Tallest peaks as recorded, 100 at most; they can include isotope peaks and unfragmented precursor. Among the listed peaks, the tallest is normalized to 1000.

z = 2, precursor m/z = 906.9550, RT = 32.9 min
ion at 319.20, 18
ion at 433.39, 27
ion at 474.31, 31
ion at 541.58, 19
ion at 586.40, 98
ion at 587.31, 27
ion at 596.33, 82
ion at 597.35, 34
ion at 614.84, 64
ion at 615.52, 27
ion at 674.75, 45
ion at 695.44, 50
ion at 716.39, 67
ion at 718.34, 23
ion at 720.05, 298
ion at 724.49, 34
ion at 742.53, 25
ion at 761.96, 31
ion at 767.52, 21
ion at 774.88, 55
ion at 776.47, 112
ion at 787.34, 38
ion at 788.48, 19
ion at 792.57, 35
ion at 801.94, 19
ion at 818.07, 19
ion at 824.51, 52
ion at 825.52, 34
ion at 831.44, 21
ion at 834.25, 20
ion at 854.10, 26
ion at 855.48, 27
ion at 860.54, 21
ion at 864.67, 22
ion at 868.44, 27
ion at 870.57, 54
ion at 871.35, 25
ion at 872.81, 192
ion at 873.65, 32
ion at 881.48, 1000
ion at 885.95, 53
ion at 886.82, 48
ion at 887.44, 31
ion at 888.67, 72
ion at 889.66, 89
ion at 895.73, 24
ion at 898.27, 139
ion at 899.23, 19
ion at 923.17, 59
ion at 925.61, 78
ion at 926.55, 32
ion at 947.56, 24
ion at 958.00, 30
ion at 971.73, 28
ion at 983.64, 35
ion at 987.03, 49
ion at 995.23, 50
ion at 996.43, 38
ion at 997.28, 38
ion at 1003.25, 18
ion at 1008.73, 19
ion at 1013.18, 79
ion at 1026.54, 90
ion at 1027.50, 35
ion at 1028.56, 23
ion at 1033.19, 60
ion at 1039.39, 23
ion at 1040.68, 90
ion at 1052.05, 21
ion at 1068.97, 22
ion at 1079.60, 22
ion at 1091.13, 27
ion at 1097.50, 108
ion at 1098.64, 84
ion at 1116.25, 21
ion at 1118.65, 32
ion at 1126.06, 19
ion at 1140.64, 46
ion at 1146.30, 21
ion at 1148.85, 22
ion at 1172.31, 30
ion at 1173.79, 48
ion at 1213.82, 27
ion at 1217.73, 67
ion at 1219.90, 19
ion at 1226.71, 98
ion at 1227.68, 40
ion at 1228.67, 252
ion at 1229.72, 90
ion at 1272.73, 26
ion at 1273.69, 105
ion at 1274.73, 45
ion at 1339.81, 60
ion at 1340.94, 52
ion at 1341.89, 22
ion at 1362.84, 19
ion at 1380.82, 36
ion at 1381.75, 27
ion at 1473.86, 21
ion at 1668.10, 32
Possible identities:
#1 VMSGVLEATTEVYNATK	0.99
Modifications: none | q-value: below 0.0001 | Observed mass: 1811.895 Da | Order not fixed by the main ion series: V1-G4, N14-K17
Peak annotations: 433.39 [y4] | 474.31 [b5] | 596.33 [y5] | 597.35 [y5 isotope] | 695.44 [y6] | 716.39 [b7] | 720.05 [y13++] | 824.51 [y7] | 825.52 [y7 isotope] | 870.57 [b9-H2O] | 888.67 [b9] | 898.27 [parent-H2O++] | 925.61 [y8] | 926.55 [y8 isotope] | 971.73 [b10-H2O] | 1026.54 [y9] | 1027.50 [y9 isotope] | 1079.60 [y10-H2O] | 1097.50 [y10] | 1098.64 [y10 isotope] | 1118.65 [b11] | 1217.73 [b12] | 1226.71 [y11] | 1227.68 [y11 isotope] | 1339.81 [y12] | 1340.94 [y12 isotope] | 1362.84 [b13-H2O] | 1380.82 [b13] | 1381.75 [b13 isotope]

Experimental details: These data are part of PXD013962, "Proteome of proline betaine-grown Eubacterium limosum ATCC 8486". The analysed material came from Eubacterium limosum. Sample details: strain: ATCC 8486; material: cells; medium: defined medium with 50 mM proline betaine; treatment: growth substrate proline betaine. Protein cleavage by trypsin. Note that the instrument was Orbitrap Fusion. MS2 resolution: low (0.5 m/z tolerance).